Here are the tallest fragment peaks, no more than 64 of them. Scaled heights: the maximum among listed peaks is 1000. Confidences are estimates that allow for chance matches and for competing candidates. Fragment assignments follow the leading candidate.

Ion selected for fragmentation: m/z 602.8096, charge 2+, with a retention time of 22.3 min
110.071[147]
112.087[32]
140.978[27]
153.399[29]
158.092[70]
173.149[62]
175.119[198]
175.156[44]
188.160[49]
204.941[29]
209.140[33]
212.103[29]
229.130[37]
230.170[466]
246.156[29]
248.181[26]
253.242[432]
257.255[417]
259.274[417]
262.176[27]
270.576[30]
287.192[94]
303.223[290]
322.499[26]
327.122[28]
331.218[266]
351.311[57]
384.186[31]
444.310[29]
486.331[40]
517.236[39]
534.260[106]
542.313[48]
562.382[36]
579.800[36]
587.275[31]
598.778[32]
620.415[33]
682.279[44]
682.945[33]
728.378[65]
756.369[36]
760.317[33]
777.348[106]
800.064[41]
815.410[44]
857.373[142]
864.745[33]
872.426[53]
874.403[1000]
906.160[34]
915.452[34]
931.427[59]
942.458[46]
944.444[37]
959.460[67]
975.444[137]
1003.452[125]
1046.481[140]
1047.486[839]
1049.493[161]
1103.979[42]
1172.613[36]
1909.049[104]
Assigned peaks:
y1 +R	175.119
y2 +A	246.156
y6	534.260
y9 +GGE	777.348
y10 +P	874.403
b1 +[+229.1629]-T	331.218
b4 +PGG	542.313
b6 +EG	728.378
b7 +S	815.410
b8 +G	872.426
b9 +S	959.460
y1-17	158.092
y2-17	229.130
y6-17	517.236
y9-17	760.317
y10-17	857.373
a1	303.223
int PGG	212.103
Imm-R-17	112.087
tag ion	230.170
First choice: [+229.1629]-TPGGEGSGSAR 0.99
Modifications: a TMT 6/10/11-plex tag on the N-terminus | Bond coverage: 9 of 10 | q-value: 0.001 | Precursor neutral mass: 1203.605 Da

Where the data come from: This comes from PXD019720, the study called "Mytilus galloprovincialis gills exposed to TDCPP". The sample comes from Mytilus galloprovincialis. Conditions of this sample: run type: fraction series; material: gills; mixed conditions: control, solvent control (acetone) and TDCPP 10 µg/L at 7 and 28 days; extract: high pH reversed-phase peptide fraction; fraction: fraction 1. Protein cleavage by trypsin. MS instrument: LTQ Orbitrap Elite.